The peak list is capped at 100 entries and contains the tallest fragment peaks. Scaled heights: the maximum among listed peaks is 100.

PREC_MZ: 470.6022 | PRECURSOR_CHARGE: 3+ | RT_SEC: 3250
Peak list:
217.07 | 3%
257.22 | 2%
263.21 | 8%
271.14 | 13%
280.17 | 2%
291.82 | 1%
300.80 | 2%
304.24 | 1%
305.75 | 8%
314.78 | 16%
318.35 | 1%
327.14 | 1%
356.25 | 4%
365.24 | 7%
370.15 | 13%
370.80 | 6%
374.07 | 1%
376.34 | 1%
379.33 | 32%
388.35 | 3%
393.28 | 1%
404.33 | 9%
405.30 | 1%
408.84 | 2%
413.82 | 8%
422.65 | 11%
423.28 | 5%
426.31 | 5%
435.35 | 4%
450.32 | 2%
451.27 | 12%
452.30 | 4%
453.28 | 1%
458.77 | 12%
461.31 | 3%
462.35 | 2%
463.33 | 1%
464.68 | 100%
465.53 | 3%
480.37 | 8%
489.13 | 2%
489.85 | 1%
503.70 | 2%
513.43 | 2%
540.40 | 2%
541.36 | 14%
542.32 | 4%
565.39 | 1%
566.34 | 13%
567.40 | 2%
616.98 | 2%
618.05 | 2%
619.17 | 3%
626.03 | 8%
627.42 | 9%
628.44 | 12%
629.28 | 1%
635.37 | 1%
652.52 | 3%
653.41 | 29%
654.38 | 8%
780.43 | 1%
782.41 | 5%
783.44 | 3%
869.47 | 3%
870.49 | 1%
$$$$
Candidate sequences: {"[+304.2071]-VHSESDK[+304.2071]": 0.99}
Theoretical neutral mass: 1408.7807 Da
Matched intensity: 73%
From protein: A-kinase anchor protein 12 (AKAP12, Q02952)
Protein positions: 1751-1757
Neutral mass: 1408.785 Da
Order taken from the database: none
Annotated peaks: precursor-H2O^3 = 464.68; b4^2 = 379.33; y3 = 653.41; b3^2 = 314.78; b2 = 541.36; b4-H2O^2 = 370.15; y2 = 566.34; b2^2 = 271.14; b3 = 628.44; y1 = 451.27; b5^2 = 422.65; b1 = 404.33; b6^2 = 480.37; b5-H2O^2 = 413.82; y3+i = 654.38; y5-H2O^2 = 426.31; y4 = 782.41; y1+i = 452.30; b2+i = 542.32; y5^2 = 435.35; y5 = 869.47; y4+i = 783.44; y2+i = 567.40; b1+i = 405.30; b3+i = 629.28; y5+i = 870.49

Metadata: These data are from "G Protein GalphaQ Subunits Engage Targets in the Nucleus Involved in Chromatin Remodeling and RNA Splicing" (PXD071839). Sample: Homo sapiens. Biotin labeling (500 µM, 1 h), streptavidin pulldown, on-bead trypsin digestion, TMT10plex labeling, high-pH reversed-phase fractionation into 8 fractions; nano-LC C18 on Orbitrap Fusion with multinotch SPS-MS3; Proteome Discoverer 2.4. Proteins were proteolysed with trypsin. The instrument was Orbitrap Fusion, and the fragmentation method was CID. Fragments were measured at unit resolution, so match them within 0.5 m/z.